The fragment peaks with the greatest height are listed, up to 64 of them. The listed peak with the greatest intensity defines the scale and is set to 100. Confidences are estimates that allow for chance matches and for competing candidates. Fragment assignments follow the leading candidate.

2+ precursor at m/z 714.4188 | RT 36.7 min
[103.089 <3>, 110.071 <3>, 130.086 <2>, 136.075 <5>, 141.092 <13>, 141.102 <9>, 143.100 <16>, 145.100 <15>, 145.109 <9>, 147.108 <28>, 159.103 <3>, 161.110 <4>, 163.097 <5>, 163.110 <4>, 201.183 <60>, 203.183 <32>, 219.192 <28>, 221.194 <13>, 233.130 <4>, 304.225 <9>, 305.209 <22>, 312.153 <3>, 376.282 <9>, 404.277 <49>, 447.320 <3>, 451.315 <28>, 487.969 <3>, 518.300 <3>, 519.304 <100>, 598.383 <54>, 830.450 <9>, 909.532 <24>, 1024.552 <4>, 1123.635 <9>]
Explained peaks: 451.315 y1+ +K[+304.2054], 598.383 y2+ +F, 909.532 y5+ +PVN[+0.9840], 1024.552 y6+ +D, 404.277 b1+ +[+304.2054]-V, 519.304 b2+ +D, 830.450 b5+ +PVN[+0.9840], 376.282 a1+, 312.153 int. DPV, 305.209 tag ion
Best candidate: [+304.2054]-VDPVN[+0.9840]FK[+304.2054]
Conf.: 0.95
Backbone bonds with an ion: 4 of 6; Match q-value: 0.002; From protein: Hemoglobin subunit alpha (HBA, P01966); Protein's organism: Bos taurus; Measured neutral mass: 1426.823 Da; Stretches of unproven order: P3-N5

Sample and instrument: Biological source: Trichinella pseudospiralis. Sample details: material: excretory-secretory products of muscle larvae; time: muscle larva stage; isolates mixed: USA, Australia, Russia (2 channels each). Digestion of the proteins employed trypsin. Spectrometer: Q Exactive.